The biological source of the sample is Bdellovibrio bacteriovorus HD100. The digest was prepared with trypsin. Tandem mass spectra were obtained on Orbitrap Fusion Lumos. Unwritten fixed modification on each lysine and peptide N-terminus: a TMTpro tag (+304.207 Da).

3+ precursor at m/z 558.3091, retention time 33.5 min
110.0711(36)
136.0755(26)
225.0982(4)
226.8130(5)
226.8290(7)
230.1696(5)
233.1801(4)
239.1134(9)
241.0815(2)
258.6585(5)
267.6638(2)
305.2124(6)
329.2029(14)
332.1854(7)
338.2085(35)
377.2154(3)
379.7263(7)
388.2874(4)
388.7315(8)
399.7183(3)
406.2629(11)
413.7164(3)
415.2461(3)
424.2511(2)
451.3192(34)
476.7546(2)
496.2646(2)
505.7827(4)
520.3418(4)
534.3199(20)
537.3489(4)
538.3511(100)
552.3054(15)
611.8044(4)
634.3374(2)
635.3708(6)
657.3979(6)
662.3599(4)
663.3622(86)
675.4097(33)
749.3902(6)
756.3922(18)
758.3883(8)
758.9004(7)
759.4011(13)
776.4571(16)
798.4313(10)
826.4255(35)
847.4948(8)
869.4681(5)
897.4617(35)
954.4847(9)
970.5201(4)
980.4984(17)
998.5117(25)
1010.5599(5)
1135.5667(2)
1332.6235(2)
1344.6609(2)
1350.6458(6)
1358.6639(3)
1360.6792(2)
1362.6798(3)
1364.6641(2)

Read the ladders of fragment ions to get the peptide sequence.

The precursor's neutral mass is 1671.905 Da, given m/z 558.3091 and charge 3+.

y series read C-terminus first; origin at water plus a proton (19.018):
y1 451.3192: +432.3014 = K(+304.21)
y2 538.3511: +87.0319 = S
y3 675.4097: +137.0586 = H
y4 776.4571: +101.0474 = T
y5 847.4948: +71.0377 = A
y6 1010.5599: +163.0651 = Y
From the end of the y ladder to the whole peptide (MH+): 662.35 = unidentified residues

b ions: N-terminus first, starting mass one proton (1.007):
b1 406.2629: +405.2556 = T with the terminal +304.21
b2 534.3199: +128.0570 = Q
b3 663.3622: +129.0423 = E
b4 826.4255: +163.0633 = Y
b5 897.4617: +71.0362 = A
b6 998.5117: +101.0500 = T
b7 1135.5667: +137.0550 = H
MH+ less water exceeds the last b ion by 519.34, corresponding to a gap that fits K(+304.21) + S (order open)

Record: peptide TQEYATHSK, matched; mass 1671.908 Da, calculated.

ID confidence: confident
What each peak is: [(538.3511, "y2"), (663.3622, "b3"), (110.0711, "imm H"), (338.2085, "y3++"), (897.4617, "b5"), (826.4255, "b4"), (451.3192, "y1"), (675.4097, "y3"), (136.0755, "imm Y"), (998.5117, "b6"), (534.3199, "b2"), (980.4984, "b6-H2O"), (776.4571, "y4"), (552.3054, "precursor-H2O+++"), (329.2029, "y3-H2O++"), (406.2629, "b1"), (798.4313, "a4"), (239.1134, "TH internal"), (847.4948, "y5"), (388.7315, "y4++"), (379.7263, "y4-H2O++"), (305.2124, "whole tag"), (635.3708, "a3"), (657.3979, "y3-H2O"), (869.4681, "a5"), (1010.5599, "y6"), (505.7827, "y6++"), (225.0982, "HS internal"), (520.3418, "y2-H2O"), (611.8044, "b8++"), (970.5201, "a6"), (415.2461, "y5-H2O++"), (424.2511, "y5++"), (634.3374, "y8++"), (1135.5667, "b7")]